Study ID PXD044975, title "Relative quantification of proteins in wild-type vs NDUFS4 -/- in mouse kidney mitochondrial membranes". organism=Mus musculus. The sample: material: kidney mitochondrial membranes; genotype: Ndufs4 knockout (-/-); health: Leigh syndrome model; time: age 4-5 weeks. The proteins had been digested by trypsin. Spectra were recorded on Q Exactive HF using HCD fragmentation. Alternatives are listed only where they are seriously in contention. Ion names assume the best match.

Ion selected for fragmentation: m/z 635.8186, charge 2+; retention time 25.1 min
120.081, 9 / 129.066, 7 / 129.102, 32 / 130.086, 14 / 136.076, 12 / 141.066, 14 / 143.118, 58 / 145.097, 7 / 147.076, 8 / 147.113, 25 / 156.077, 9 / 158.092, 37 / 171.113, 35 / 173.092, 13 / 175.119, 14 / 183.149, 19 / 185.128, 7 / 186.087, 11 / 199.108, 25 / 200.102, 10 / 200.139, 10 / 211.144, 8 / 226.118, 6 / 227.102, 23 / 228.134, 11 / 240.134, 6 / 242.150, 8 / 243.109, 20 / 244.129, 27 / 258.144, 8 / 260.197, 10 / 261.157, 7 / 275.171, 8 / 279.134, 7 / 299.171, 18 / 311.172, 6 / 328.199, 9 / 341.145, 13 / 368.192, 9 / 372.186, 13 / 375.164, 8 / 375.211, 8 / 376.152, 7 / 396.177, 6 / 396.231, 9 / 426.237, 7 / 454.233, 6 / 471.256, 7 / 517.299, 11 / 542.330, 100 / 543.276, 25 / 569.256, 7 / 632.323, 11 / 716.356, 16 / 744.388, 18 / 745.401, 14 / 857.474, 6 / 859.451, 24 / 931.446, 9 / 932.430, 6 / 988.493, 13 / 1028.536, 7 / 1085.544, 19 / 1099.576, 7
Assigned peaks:
* 147.113 = y1
* 260.197 = y2
* 517.299 = y4
* 632.323 = y5
* 745.401 = y6
* 859.451 = y7
* 988.493 = y8
* 1085.544 = y9
* 543.276 = y9^2+
* 186.087 = b2
* 129.102 = y1-18
* 130.086 = y1-17
* 158.092 = a2
* 341.145 = internal PEN
* 569.256 = internal PENLD
ID: NAPENLDEQIK - confident, 99%
PTMs: none | Calculated mass: 1269.6201 Da | Intensity explained: 28% | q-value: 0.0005 | From protein: Complex I assembly factor ACAD9, mitochondrial (Acad9, Q8JZN5) | Location: 593-603 | Observed mass: 1269.623 Da | Order taken from the database: N1-A2, E8-Q9